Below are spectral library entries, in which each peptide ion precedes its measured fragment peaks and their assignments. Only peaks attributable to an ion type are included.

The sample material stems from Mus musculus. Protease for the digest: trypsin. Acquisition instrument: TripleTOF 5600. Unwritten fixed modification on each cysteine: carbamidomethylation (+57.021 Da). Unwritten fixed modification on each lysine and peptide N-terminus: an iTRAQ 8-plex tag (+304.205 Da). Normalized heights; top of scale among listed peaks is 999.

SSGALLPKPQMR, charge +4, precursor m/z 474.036
Masse 158.091, Int. 184 "y1-NH3"
Masse 175.117, Int. 306 "y1"
Masse 305.211, Int. 555 "cleaved tag"
Masse 364.253, Int. 118 "a1"
Masse 479.272, Int. 114 "b2"
Masse 514.248, Int. 236 "y4-NH3"
Masse 531.265, Int. 510 "y4"
Masse 536.292, Int. 538 "b3"
Masse 579.336, Int. 552 "a4"
Masse 607.334, Int. 999 "b4"
Masse 692.422, Int. 147 "a5"
Masse 720.416, Int. 425 "b5"
Masse 1060.626, Int. 567 "y6"
How sure: 0.99

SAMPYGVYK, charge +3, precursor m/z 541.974
Masse 136.075, Int. 558 "imm. Y"
Masse 305.212, Int. 457 "cleaved tag"
Masse 451.318, Int. 999 "y1"
Masse 463.280, Int. 569 "b2"
Masse 594.327, Int. 766 "b3"
Masse 614.382, Int. 536 "y2"
Masse 770.475, Int. 308 "y4"
How sure: 0.98

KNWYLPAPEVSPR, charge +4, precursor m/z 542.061
Masse 136.074, Int. 442 "imm. Y"
Masse 158.092, Int. 152 "y1-NH3"
Masse 159.091, Int. 395 "imm. W"
Masse 175.118, Int. 275 "y1"
Masse 199.107, Int. 351 "internal PE-CO"
Masse 227.102, Int. 365 "internal PE"
Masse 229.120, Int. 86 "internal EV"
Masse 255.145, Int. 299 "y2-NH3"
Masse 272.171, Int. 195 "y2"
Masse 305.210, Int. 303 "cleaved tag"
Masse 342.179, Int. 132 "y3-NH3"
Masse 359.201, Int. 181 "y3"
Masse 369.256, Int. 218 "b1(2+)"
Masse 395.193, Int. 124 "internal PAPE"
Masse 440.262, Int. 113 "y4-H2O"
Masse 458.271, Int. 518 "y4"
Masse 519.315, Int. 338 "b3(2+)"
Masse 587.317, Int. 494 "y5"
Masse 684.371, Int. 999 "y6"
Masse 755.407, Int. 141 "y7"
Masse 851.552, Int. 647 "b2"
Masse 852.457, Int. 518 "y8"
Masse 1009.633, Int. 497 "a3"
Masse 1200.709, Int. 237 "b4"
Masse 1313.784, Int. 149 "b5"
How sure: 0.99